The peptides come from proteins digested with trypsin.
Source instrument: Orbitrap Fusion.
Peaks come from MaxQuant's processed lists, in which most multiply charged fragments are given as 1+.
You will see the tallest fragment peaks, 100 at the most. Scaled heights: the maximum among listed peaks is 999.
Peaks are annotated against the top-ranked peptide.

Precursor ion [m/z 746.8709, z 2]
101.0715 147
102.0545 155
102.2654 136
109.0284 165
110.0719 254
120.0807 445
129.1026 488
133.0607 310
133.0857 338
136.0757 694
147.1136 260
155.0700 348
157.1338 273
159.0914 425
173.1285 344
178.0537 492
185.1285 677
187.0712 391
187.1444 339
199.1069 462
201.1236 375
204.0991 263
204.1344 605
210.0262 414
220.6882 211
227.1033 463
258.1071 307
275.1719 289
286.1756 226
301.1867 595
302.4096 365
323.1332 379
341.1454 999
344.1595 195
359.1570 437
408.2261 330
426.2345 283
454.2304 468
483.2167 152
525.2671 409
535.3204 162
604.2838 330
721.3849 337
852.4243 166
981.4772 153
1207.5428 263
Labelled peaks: 147.1136 -> y(1), 204.1344 -> y(2), 275.1719 -> y(3), 535.3204 -> y(5), 721.3849 -> y(7), 852.4243 -> y(8), 981.4772 -> y(9), 1207.5428 -> y(11), 604.2838 -> y(11)(2+), 185.1285 -> b(2), 286.1756 -> b(3), 129.1026 -> y(1)-H2O, 157.1338 -> a(2), 102.0545 -> E immonium, 120.0807 -> F immonium
Match: LATPEEMADFLAGK [99%]
Modified residues: none
Theoretical neutral mass: 1491.7279 Da
Explained intensity: 30%
Backbone bonds with an ion: 9 of 13
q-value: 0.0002
Observed mass: 1491.727 Da
Order taken from the database: L1-A2, P4-E5, A8-D9, F10-L11